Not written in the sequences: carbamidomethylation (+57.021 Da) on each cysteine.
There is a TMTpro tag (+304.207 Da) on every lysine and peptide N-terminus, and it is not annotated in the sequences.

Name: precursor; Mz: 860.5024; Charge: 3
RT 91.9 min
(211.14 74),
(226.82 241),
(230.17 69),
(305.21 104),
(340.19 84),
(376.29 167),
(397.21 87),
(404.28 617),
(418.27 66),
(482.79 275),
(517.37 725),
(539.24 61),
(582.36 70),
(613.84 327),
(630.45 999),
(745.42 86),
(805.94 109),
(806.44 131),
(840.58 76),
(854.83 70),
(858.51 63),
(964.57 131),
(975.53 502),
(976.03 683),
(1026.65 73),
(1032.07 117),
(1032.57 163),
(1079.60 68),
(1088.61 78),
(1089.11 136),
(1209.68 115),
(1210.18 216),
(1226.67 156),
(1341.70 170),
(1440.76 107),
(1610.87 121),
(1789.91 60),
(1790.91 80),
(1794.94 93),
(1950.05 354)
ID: VIIPLEGLVDFDEEVKR
Conf.: high, 99%
Molecular formula: C106[13C]14H197N23[15N]4O34
Precursor mass error: -0.5 ppm
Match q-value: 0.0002
Protein match: Valine--tRNA ligase (valS, Q6MQK8)
Residues: 820-836
Stretches of unproven order: P4-L5, E14-R17
Fragment ions: 630.45 -> b3; 517.37 -> b2; 976.03 -> y14²⁺ M+1; 404.28 -> b1; 975.53 -> y14²⁺; 1950.05 -> y14; 613.84 -> y7²⁺; 482.79 -> y5²⁺; 1341.70 -> y8; 376.29 -> a1; 1032.57 -> y15²⁺ M+1; 1226.67 -> y7; 1089.11 -> y16²⁺ M+1; 964.57 -> y5; 806.44 -> y11²⁺ M+1; 1610.87 -> y11; 1032.07 -> y15²⁺; 805.94 -> y11²⁺; 1440.76 -> y9; 305.21 -> whole tag; 397.21 -> PLEG internal; 340.19 -> PLE internal; 1088.61 -> y16²⁺; 840.58 -> b5; 211.14 -> IP internal; 1026.65 -> b7; 854.83 -> p-NH3³⁺; 1079.60 -> y6; 418.27 -> y4²⁺

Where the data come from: Sample origin: Bdellovibrio bacteriovorus HD100. The sample: strain: HD100 and K-12 MG1655; material: cell pellet; genotype: wild type; medium: Ca/HEPES buffer. Cleaved with trypsin. Which instrument? Orbitrap Fusion Lumos.